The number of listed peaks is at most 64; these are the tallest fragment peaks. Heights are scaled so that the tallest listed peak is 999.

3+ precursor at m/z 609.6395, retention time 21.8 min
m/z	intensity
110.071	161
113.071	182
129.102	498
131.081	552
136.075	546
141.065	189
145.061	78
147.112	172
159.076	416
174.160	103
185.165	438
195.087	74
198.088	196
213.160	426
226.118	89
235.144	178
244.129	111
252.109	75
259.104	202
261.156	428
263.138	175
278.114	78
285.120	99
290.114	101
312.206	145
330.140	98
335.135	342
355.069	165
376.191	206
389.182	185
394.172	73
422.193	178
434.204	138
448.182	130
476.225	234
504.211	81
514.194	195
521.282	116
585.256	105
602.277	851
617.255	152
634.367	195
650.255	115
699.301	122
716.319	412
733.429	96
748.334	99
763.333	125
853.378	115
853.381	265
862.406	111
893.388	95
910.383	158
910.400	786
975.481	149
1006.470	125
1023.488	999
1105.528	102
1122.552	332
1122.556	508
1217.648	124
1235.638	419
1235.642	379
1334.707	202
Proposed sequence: ASGNYVIVIGHNPEDNK - 99%
Formula: C79H123N23O27; Explained intensity: 67%; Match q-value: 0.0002; Measured neutral mass: 1825.897 Da
Explained peaks:
ion	m/z
imm. H	110.071
y1-H2O	129.102
y2²⁺	131.081
imm. Y	136.075
b2-H2O	141.065
internal-SG	145.061
y1	147.112
b2	159.076
internal-VI-CO	185.165
internal-GH	195.087
b3-H2O	198.088
internal-VI	213.160
internal-YV-CO	235.144
y2-NH3	244.129
internal-HN	252.109
internal-SGN	259.104
y2	261.156
internal-YV	263.138
internal-NY	278.114
b4	330.140
internal-GNY	335.135
internal-GNYV	434.204
y5-NH3	585.256
y5	602.277
y6	716.319
y7	853.381
y8	910.400
y9	1023.488
y10-NH3	1105.528
y10	1122.552
y11	1235.638
y12	1334.707

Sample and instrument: For digestion, trypsin was used.